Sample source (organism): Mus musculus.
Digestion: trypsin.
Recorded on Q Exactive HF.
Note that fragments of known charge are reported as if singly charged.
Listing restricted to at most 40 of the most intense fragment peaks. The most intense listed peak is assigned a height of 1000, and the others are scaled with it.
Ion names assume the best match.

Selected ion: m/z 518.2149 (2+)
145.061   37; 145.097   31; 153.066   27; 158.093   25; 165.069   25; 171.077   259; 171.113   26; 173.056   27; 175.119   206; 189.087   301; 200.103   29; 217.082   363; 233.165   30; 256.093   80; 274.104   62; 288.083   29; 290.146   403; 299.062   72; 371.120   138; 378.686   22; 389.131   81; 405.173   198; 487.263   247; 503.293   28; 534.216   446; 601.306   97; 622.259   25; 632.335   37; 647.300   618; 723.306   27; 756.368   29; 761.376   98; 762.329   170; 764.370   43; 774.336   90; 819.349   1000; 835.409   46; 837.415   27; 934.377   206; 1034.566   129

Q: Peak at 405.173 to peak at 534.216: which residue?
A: That is a gap of 129.043, so it matches glutamate (E) (residue mass 129.043).

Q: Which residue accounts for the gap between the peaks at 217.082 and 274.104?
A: Gap 57.022: glycine (G), residue mass 57.021.

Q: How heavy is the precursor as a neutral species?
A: It comes to 1034.415 Da, via (m/z − 1.00728) × 2.

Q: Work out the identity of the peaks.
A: 175.119 = y(1)+ | 290.146 = y(2)+ | 405.173 = y(3)+ | 534.216 = y(4)+ | 647.300 = y(5)+ | 762.329 = y(6)+ | 819.349 = y(7)+ | 934.377 = y(8)+ | 217.082 = b(2)+ | 274.104 = b(3)+ | 389.131 = b(4)+ | 158.093 = y(1)-NH3+ | 256.093 = b(3)-H2O+ | 371.120 = b(4)-H2O+ | 189.087 = a(2)+ | 145.061 = DG-CO internal | 173.056 = DG internal | 288.083 = DGD internal

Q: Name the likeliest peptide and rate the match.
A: TDGDIEDDR
Match confidence: confident